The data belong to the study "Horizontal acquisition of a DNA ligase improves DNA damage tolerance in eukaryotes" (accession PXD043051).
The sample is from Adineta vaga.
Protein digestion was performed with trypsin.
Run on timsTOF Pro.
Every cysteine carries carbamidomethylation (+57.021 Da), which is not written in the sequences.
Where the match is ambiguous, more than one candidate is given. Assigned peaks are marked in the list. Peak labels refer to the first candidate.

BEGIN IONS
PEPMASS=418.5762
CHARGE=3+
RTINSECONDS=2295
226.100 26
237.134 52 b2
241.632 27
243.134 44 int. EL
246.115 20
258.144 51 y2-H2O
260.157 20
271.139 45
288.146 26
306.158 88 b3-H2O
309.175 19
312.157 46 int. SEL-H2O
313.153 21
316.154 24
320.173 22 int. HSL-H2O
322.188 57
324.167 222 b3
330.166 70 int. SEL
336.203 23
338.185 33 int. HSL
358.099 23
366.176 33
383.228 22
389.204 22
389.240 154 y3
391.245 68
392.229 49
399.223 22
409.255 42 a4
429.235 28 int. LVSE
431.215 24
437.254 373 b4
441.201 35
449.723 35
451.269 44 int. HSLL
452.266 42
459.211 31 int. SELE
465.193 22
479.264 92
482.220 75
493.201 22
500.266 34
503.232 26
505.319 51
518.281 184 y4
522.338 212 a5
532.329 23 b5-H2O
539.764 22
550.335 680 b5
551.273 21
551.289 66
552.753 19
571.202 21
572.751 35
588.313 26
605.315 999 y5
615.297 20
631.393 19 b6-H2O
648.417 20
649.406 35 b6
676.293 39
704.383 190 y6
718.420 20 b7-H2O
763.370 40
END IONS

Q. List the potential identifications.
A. VHSLLVSELEK
Est. probability: 0.99